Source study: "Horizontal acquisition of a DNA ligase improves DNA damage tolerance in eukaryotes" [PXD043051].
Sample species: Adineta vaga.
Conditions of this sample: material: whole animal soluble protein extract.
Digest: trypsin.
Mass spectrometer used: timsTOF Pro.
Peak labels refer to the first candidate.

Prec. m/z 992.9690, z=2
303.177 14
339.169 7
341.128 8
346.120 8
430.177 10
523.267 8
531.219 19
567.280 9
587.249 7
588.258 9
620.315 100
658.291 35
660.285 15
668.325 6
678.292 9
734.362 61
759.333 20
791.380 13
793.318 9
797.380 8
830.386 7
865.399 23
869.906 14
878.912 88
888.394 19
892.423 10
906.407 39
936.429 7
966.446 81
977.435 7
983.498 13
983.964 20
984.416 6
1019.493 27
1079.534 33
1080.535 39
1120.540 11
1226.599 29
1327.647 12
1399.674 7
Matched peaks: 303.177 y3 +AGR | 523.267 y5 +GY | 620.315 y6 +P | 734.362 y7 +N | 865.399 y8 +M | 966.446 y9 +T | 1079.534 y10 +I | 1226.599 y11 +F | 1327.647 y12 +T | 830.386 y15 2+ +TC[+57.0215]A | 878.912 y16 2+ +P | 936.429 y17 2+ +D | 587.249 b5 | 658.291 b6 +A | 759.333 b7 +T | 906.407 b8 +F | 1019.493 b9 +I | 1120.540 b10 +T | 869.906 y16-H2O 2+ | 888.394 b8-H2O | 983.964 precursor-H2O 2+ | 430.177 int PTC[+57.0215]A | 678.292 int PTC[+57.0215]ATF | 1080.535 y10 isotope
Best candidate: LDPTC[+57.0215]ATFITMNPGYAGR - 99%
PTMs: carbamidomethylation on C5; Mass error: +2.6 ppm; Matched intensity: 82%; Bond coverage: 13 of 17; Observed mass: 1983.923 Da; Order taken from the database: T4-C5, G14-Y15, A16-R18